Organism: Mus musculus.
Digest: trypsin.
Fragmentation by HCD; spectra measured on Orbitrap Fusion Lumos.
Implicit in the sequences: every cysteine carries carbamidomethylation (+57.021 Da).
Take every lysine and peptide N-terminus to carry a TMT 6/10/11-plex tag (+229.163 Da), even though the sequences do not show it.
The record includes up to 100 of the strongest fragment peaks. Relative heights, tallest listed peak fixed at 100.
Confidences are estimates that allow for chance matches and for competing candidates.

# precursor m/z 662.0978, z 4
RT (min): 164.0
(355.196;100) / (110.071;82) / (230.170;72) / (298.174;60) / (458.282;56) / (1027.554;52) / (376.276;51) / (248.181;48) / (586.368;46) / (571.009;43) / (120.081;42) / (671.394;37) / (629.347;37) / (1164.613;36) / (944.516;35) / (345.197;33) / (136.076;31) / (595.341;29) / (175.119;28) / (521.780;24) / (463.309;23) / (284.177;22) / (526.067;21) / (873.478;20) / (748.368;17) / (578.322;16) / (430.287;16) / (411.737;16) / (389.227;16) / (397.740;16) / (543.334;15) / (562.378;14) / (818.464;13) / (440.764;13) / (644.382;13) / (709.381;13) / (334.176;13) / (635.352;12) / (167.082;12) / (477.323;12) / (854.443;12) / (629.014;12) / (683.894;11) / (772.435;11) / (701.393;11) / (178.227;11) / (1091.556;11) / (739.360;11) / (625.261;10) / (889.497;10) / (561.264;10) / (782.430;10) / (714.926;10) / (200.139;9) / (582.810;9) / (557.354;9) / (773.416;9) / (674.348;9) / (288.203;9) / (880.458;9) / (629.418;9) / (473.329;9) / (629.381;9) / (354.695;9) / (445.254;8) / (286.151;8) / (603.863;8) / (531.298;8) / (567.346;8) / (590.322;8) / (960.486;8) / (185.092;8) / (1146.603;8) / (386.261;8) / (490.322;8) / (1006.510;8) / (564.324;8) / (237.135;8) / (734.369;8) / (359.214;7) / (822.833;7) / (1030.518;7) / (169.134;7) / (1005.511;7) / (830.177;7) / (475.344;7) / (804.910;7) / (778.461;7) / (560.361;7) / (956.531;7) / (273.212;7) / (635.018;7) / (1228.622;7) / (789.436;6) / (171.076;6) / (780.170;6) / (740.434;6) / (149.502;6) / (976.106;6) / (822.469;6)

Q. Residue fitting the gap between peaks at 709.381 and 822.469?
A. A residue mass of 113.084, that of leucine or isoleucine (L/I), matches the observed gap of 113.088.

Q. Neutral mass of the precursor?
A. Using (m/z − 1.00728) × 4, the mass is 2644.362 Da.

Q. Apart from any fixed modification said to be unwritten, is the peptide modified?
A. Yes, this peptide carries oxidation on M12.

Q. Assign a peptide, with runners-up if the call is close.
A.
#1 DIHNIYGLYVHM[Oxidation]ATADGLIQR - 0.99

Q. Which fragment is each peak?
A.
m/z 110.071: imm(H)
m/z 136.076: imm(Y)
m/z 175.119: y_1
m/z 230.170: whole tag
m/z 286.151: y_2-NH3
m/z 298.174: b_3(2+)
m/z 334.176: int. IYG
m/z 345.197: b_1
m/z 355.196: b_4(2+)
m/z 411.737: b_5(2+)
m/z 430.287: a_2
m/z 458.282: b_2
m/z 521.780: b_7(2+)
m/z 567.346: a_3
m/z 578.322: b_8(2+)
m/z 586.368: y_5
m/z 595.341: b_3
m/z 701.393: y_6
m/z 709.381: b_4
m/z 772.435: y_7
m/z 822.469: b_5
m/z 873.478: y_8
m/z 944.516: y_9
m/z 960.486: y_17-NH3(2+)
m/z 1027.554: y_10-CH4SO
m/z 1030.518: b_16(2+)
m/z 1091.556: y_10
m/z 1164.613: y_11-CH4SO
m/z 1228.622: y_11

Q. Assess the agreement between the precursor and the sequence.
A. The error is -0.5 ppm relative to the theoretical m/z of 662.0981.

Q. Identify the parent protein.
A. Neutral alpha-glucosidase AB (Ganab, Q8BHN3), residues 570 to 590.

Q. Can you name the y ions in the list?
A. y1, y5, y6, y7, y8, y9, y10 and y11.

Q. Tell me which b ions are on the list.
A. b1, b2, b3, b4, b5, b7, b8 and b16.